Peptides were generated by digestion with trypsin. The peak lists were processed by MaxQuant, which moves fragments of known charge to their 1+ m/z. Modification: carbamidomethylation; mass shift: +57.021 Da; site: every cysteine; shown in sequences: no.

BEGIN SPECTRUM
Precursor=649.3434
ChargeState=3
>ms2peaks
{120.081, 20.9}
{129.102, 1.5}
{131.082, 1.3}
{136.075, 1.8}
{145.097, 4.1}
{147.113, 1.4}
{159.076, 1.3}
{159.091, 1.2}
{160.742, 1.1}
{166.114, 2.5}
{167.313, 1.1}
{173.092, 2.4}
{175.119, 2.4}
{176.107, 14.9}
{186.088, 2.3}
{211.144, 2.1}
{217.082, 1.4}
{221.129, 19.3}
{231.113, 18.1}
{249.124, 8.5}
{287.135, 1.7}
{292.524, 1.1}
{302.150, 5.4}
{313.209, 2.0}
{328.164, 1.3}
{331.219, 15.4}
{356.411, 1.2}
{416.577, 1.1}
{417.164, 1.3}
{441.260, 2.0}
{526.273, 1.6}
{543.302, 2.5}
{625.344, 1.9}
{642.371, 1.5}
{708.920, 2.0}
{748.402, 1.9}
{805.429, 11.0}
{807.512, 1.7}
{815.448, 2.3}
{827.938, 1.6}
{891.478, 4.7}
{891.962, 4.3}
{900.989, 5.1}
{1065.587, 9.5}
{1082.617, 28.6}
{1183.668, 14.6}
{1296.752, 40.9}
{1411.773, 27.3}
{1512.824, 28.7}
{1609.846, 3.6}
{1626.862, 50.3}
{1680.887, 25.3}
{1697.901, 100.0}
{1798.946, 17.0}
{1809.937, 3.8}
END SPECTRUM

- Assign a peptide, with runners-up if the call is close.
  1. FTANTDLTPLMVVPDRR (confidence 99%)

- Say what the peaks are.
  120.081 → imm(F)
145.097 → TA-CO internal
166.114 → y2²⁺
173.092 → TA internal
175.119 → y1
186.088 → AN internal
211.144 → PL internal
217.082 → TD internal
221.129 → a2
231.113 → b2-H2O
249.124 → b2
287.135 → TAN internal
302.150 → b3-H2O
313.209 → y2-H2O
331.219 → y2
526.273 → y4-NH3
543.302 → y4
625.344 → y5-NH3
642.371 → y5
748.402 → y13-NH3²⁺
805.429 → y14-NH3²⁺
891.478 → y16-NH3²⁺
1065.587 → y9-NH3
1082.617 → y9
1183.668 → y10
1296.752 → y11
1411.773 → y12
1512.824 → y13
1609.846 → y14-NH3
1626.862 → y14
1680.887 → y15-NH3
1697.901 → y15
1798.946 → y16

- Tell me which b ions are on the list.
  b2.

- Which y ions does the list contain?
  y1, y2, y4, y5, y9, y10, y11, y12, y13, y14, y15 and y16.

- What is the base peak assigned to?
  m/z 1697.901 represents y15, namely the last 15 residues (ANTDLTPLMVVPDRR), charge 1+.

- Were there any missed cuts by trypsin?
  The count is 1, after R16.